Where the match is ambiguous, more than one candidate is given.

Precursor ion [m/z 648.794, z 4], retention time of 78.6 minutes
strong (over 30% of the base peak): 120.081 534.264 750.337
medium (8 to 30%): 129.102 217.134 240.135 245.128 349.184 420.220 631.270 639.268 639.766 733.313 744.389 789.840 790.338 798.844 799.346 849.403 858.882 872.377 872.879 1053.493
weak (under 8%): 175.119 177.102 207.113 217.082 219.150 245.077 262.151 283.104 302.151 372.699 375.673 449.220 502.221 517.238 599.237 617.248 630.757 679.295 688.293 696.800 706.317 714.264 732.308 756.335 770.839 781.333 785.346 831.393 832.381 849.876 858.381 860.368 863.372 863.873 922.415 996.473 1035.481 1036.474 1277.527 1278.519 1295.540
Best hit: EKDEDDKSSFNPFGFVTDNASSR (very high, 99%)
PTMs: none | Formula: C110H162N30O43 | Monoisotopic mass: 2591.1412 Da | Share of listed intensity explained: 86% | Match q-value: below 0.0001 | Protein match: AB hydrolase-1 domain-containing protein (KIW84_077015, A0A9D4VZR7) | Protein positions: 49-71 | Protein's organism: Pisum sativum | Order not fixed by the main ion series: E1-K7, S8-N11, T17-D18
Assigned peaks: 175.119 is y1 | 262.151 is y2 | 349.184 is y3 | 420.220 is y4 | 534.264 is y5 | 750.337 is y7 | 375.673 is y7++ | 849.403 is y8 | 996.473 is y9 | 1053.493 is y10 | 860.368 is b7 | 1295.540 is b11 | 696.800 is b12++ | 798.844 is b14++ | 872.377 is b15++ | 517.238 is y5-NH3 | 733.313 is y7-NH3 | 831.393 is y8-H2O | 832.381 is y8-NH3 | 1035.481 is y10-H2O | 1036.474 is y10-NH3 | 858.381 is y16-NH3++ | 240.135 is b2-H2O | 599.237 is b5-H2O | 714.264 is b6-H2O | 1277.527 is b11-H2O | 1278.519 is b11-NH3 | 639.268 is b11-H2O++ | 639.766 is b11-NH3++ | 688.293 is b12-NH3++ | 789.840 is b14-H2O++ | 790.338 is b14-NH3++ | 863.372 is b15-H2O++ | 863.873 is b15-NH3++ | 217.082 is int TD | 217.134 is int PF-CO | 245.077 is int DE | 245.128 is int PF | 302.151 is int PFG | 449.220 is int PFGF | 120.081 is Imm-F | 799.346 is b14++ iso1 | 858.882 is y16-NH3++ iso1 | 872.879 is b15++ iso1

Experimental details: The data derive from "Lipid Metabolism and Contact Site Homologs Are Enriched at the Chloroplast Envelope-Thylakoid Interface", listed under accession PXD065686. The analysed material came from Lathyrus oleraceus. Peptides were generated by digestion with trypsin. These spectra were measured on Orbitrap Eclipse.